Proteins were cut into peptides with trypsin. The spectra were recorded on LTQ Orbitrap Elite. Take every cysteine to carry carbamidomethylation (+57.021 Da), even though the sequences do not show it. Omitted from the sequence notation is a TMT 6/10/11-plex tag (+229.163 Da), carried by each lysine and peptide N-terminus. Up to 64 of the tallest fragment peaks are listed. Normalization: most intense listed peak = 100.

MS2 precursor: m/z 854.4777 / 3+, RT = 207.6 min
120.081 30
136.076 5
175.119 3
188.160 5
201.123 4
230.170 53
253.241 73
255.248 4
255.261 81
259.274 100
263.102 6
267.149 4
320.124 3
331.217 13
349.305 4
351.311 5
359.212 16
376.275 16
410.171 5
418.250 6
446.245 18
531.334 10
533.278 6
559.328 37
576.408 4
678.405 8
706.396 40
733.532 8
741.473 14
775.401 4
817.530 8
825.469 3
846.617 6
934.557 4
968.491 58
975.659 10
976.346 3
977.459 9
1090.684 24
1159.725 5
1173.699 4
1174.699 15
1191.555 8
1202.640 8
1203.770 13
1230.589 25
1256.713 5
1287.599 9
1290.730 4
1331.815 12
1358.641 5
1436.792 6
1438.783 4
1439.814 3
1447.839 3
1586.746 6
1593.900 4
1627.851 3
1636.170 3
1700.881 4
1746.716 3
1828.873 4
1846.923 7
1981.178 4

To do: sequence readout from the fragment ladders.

Since the precursor at m/z 854.4777 has charge 3+, its neutral mass is 2560.411 Da.

Stepping through the y ions from the C-terminus, beginning from water plus a proton (19.018):
y1 376.275: +357.257 = K(+229.16)
y2 733.532: +357.257 = K(+229.16)
y3 846.617: +113.085 = L/I
y4 975.659: +129.042 = E
y5 1090.684: +115.025 = D
y6 1203.770: +113.086 = L/I
y(n) 1331.815: +128.045 = a gap consistent with Q, or A + G
MH+ - last y ion: 1229.60 = an unread stretch

Series: b; read from: N-terminus; start: a proton (1.007):
b1 359.212: +358.205 = E with the terminal +229.16
b2 446.245: +87.033 = S
b3 559.328: +113.083 = L/I
b4 706.396: +147.068 = F
b6 968.491: +262.095 = a gap consistent with D + F, or M + M
b8 1230.589: +262.098 = a gap consistent with D + F, or M + M
b9 1287.599: +57.010 = G
b10 1358.641: +71.042 = A
b12 1586.746: +228.105 = a gap consistent with D + L/I, or E + V, or M + P, or N + N
b14 1828.873: +242.127 = a gap consistent with E + L/I
Step from the final b ion to the whole peptide (MH+ - H2O): 714.53 = a gap consistent with K(+229.16) + K(+229.16)

Combined: ESLF<262.095><262.098>GALDELKK. These steps give only the mass of each gap. L is written for L/I.

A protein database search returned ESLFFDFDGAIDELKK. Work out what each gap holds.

FD accounts for the 262.095 gap (calc. 262.095).
FD accounts for the 262.098 gap (calc. 262.095).
Peptide mass: 2560.403 Da (calculated).

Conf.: firm
Annotation: F immonium at 120.081 | internal SL at 201.123 | tag ion at 230.170 | internal FD at 263.102 | internal FDG at 320.124 | a(1) at 331.217 | b(1) at 359.212 | y(1) at 376.275 | internal FFD at 410.171 | a(2) at 418.250 | b(2) at 446.245 | a(3) at 531.334 | b(3) at 559.328 | a(4) at 678.405 | b(4) at 706.396 | y(2) at 733.532 | y(3) at 846.617 | b(6) at 968.491 | y(4) at 975.659 | y(5) at 1090.684 | y(6) at 1203.770 | b(8) at 1230.589 | b(9) at 1287.599 | y(8) at 1331.815 | b(10) at 1358.641 | b(12) at 1586.746 | b(14) at 1828.873